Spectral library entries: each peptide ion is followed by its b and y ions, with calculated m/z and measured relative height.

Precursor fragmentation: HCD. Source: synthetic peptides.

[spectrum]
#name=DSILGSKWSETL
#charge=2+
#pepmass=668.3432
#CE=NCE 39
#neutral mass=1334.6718
mz[132.102] = 68 y1
mz[203.066] = 71 b2
mz[233.150] = 100 y2
mz[316.150] = 66 b3
mz[362.192] = 2 y3
mz[429.234] = 7 b4
mz[449.224] = 2 y4
mz[486.256] = 5 b5
mz[635.304] = 5 y5
mz[763.398] = 15 y6
mz[850.430] = 10 y7
mz[887.462] = 7 b8
mz[907.452] = 32 y8
mz[974.494] = 5 b9
mz[1020.536] = 15 y9
mz[1103.537] = 2 b10

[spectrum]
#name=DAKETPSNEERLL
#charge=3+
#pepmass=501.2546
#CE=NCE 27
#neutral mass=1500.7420
mz[132.102] = 20 y1
mz[187.071] = 11 b2
mz[245.186] = 4 y2
mz[273.132] = 3 b5^2
mz[315.166] = 5 b3
mz[321.658] = 10 b6^2
mz[330.190] = 2 y5^2
mz[365.174] = 8 b7^2
mz[387.211] = 11 y6^2
mz[401.287] = 28 y3
mz[422.196] = 3 b8^2
mz[444.209] = 10 b4
mz[479.254] = 23 y8^2
mz[486.717] = 7 b9^2
mz[529.777] = 2 y9^2
mz[530.330] = 77 y4
mz[545.257] = 100 b5
mz[629.289] = 9 b11^2
mz[642.309] = 4 b6
mz[658.346] = 13 y11^2
mz[659.372] = 62 y5
mz[685.831] = 9 b12^2
mz[729.341] = 21 b7
mz[773.415] = 46 y6
mz[860.447] = 14 y7

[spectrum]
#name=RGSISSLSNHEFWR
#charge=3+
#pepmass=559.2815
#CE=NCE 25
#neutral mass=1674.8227
mz[175.119] = 27 y1
mz[351.201] = 8 b7^2
mz[361.198] = 17 y2
mz[387.688] = 92 y5^2
mz[394.717] = 12 b8^2
mz[414.246] = 6 b4
mz[444.709] = 31 y6^2
mz[451.738] = 4 b9^2
mz[488.225] = 52 y7^2
mz[501.278] = 10 b5
mz[508.267] = 69 y3
mz[520.268] = 67 b10^2
mz[544.767] = 17 y8^2
mz[584.789] = 100 b11^2
mz[588.310] = 67 b6
mz[631.799] = 4 y10^2
mz[637.309] = 100 y4
mz[658.323] = 33 b12^2
mz[701.394] = 38 b7
mz[731.857] = 4 y12^2
mz[751.363] = 10 b13^2
mz[760.368] = 10 y13^2
mz[774.368] = 38 y5
mz[788.426] = 25 b8
mz[888.411] = 23 y6
mz[902.469] = 50 b9
mz[975.443] = 29 y7

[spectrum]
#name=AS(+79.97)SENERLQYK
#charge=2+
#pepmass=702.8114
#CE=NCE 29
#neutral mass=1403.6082
mz[147.113] = 62 y1
mz[310.176] = 100 y2
mz[438.235] = 13 y3
mz[475.756] = 22 y7^2
mz[540.278] = 10 y8^2
mz[551.319] = 16 y4
mz[583.794] = 56 y9^2
mz[707.420] = 29 y5
mz[836.462] = 10 y6
mz[950.505] = 35 y7
mz[1079.548] = 11 y8

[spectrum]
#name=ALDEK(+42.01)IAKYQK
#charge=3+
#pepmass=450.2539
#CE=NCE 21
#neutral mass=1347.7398
mz[185.128] = 9 b2
mz[460.782] = 3 y7^2
mz[525.303] = 5 y8^2
mz[582.817] = 100 y9^2
mz[637.367] = 2 y5
mz[639.359] = 14 y10^2
mz[750.451] = 1 y6

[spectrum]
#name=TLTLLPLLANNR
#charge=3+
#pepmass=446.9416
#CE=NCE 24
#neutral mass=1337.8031
mz[175.119] = 3 y1
mz[215.139] = 5 b2
mz[237.625] = 7 y4^2
mz[289.162] = 5 y2
mz[294.167] = 12 y5^2
mz[399.235] = 11 y7^2
mz[403.205] = 33 y3
mz[474.242] = 100 y4
mz[542.355] = 7 b5
mz[587.326] = 58 y5
mz[700.410] = 3 y6
mz[752.492] = 4 b7
mz[797.463] = 5 y7

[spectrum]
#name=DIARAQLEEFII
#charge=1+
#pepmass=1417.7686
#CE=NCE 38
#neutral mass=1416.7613
mz[229.118] = 100 b2
mz[300.155] = 41 b3
mz[456.257] = 63 b4
mz[527.294] = 31 b5
mz[897.479] = 40 b8
mz[1026.521] = 22 b9
mz[1189.658] = 31 y10
mz[1302.742] = 58 y11

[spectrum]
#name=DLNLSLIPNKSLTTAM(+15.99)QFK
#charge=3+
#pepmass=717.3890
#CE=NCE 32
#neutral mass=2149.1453
mz[147.113] = 6 y1
mz[229.118] = 41 b2
mz[294.181] = 9 y2
mz[343.161] = 63 b3
mz[422.240] = 5 y3
mz[456.245] = 13 b4
mz[543.277] = 6 b5
mz[569.275] = 8 y4
mz[585.813] = 8 y10^2
mz[640.312] = 13 y5
mz[642.834] = 6 y11^2
mz[656.361] = 5 b6
mz[691.361] = 100 y12^2
mz[741.360] = 16 y6
mz[747.903] = 22 y13^2
mz[769.445] = 3 b7
mz[804.445] = 4 y14^2
mz[842.408] = 32 y7
mz[847.961] = 25 y15^2
mz[904.503] = 7 y16^2
mz[955.492] = 13 y8
mz[961.524] = 8 y17^2
mz[1042.524] = 24 y9
mz[1170.619] = 6 y10
mz[1195.668] = 3 b11
mz[1284.662] = 4 y11
mz[1381.714] = 32 y12
mz[1494.798] = 1 y13

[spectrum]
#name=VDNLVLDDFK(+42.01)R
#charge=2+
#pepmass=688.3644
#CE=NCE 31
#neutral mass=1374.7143
mz[175.119] = 5 y1
mz[215.103] = 9 b2
mz[329.146] = 41 b3
mz[345.224] = 2 y2
mz[442.230] = 26 b4
mz[492.293] = 13 y3
mz[541.298] = 5 b5
mz[607.320] = 18 y4
mz[722.347] = 32 y5
mz[835.431] = 100 y6
mz[934.499] = 64 y7
mz[1047.583] = 9 y8
mz[1161.626] = 5 y9
mz[1276.653] = 3 y10

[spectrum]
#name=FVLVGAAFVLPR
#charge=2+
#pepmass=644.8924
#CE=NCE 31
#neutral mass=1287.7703
mz[175.119] = 4 y1
mz[247.144] = 59 b2
mz[272.172] = 9 y2
mz[360.228] = 39 b3
mz[385.256] = 8 y3
mz[459.297] = 3 b4
mz[484.324] = 6 y4
mz[631.393] = 15 y5
mz[658.392] = 3 b7
mz[702.430] = 17 y6
mz[773.467] = 14 y7
mz[805.461] = 1 b8
mz[830.488] = 100 y8
mz[929.557] = 41 y9
mz[1042.641] = 33 y10

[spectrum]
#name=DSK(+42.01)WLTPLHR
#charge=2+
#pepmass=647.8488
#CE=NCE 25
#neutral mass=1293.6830
mz[175.119] = 47 y1
mz[312.178] = 12 y2
mz[373.172] = 85 b3
mz[522.315] = 91 y4
mz[546.819] = 47 y8^2
mz[559.251] = 34 b4
mz[590.335] = 25 y9^2
mz[623.362] = 100 y5
mz[672.335] = 25 b5
mz[736.446] = 96 y6
mz[773.383] = 22 b6
mz[922.526] = 96 y7
mz[1120.579] = 13 b9

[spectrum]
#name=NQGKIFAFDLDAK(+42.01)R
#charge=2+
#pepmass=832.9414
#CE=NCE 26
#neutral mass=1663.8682
mz[175.119] = 11 y1
mz[243.109] = 47 b2
mz[300.130] = 16 b3
mz[345.224] = 3 y2
mz[416.262] = 26 y3
mz[428.225] = 23 b4
mz[531.289] = 8 y4
mz[541.309] = 51 b5
mz[644.373] = 26 y5
mz[683.380] = 10 y11^2
mz[688.378] = 15 b6
mz[711.891] = 29 y12^2
mz[759.415] = 32 b7
mz[775.920] = 8 y13^2
mz[906.483] = 45 b8
mz[977.505] = 48 y8
mz[1021.510] = 7 b9
mz[1124.573] = 100 y9
mz[1134.594] = 5 b10
mz[1237.658] = 59 y10
mz[1249.621] = 6 b11
mz[1365.753] = 5 y11
mz[1422.774] = 16 y12

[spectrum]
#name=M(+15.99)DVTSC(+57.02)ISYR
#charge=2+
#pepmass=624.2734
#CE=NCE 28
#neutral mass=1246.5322
mz[175.119] = 4 y1
mz[263.070] = 37 b2
mz[338.182] = 4 y2
mz[362.138] = 45 b3
mz[425.214] = 17 y3
mz[443.708] = 1 y7^2
mz[463.186] = 6 b4
mz[538.298] = 8 y4
mz[698.329] = 15 y5
mz[785.361] = 42 y6
mz[886.409] = 100 y7
mz[985.477] = 25 y8
mz[1100.504] = 11 y9

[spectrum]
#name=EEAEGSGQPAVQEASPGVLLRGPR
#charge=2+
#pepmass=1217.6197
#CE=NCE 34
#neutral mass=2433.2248
mz[175.119] = 9 y1
mz[259.092] = 6 b2
mz[272.172] = 10 y2
mz[329.193] = 28 y3
mz[330.130] = 11 b3
mz[459.172] = 8 b4
mz[485.294] = 5 y4
mz[603.226] = 6 b6
mz[690.391] = 6 y13^2
mz[711.462] = 5 y6
mz[788.306] = 15 b8
mz[823.970] = 75 y16^2
mz[888.000] = 12 y17^2
mz[916.510] = 20 y18^2
mz[956.396] = 9 b10
mz[960.026] = 13 y19^2
mz[964.605] = 21 y9
mz[988.537] = 100 y20^2
mz[1051.637] = 8 y10
mz[1053.059] = 10 y21^2
mz[1053.527] = 8 b21^2
mz[1055.464] = 8 b11
mz[1088.577] = 75 y22^2
mz[1122.674] = 28 y11
mz[1153.098] = 30 y23^2
mz[1251.717] = 6 y12
mz[1312.565] = 5 b13
mz[1379.775] = 9 y13
mz[1646.934] = 16 y16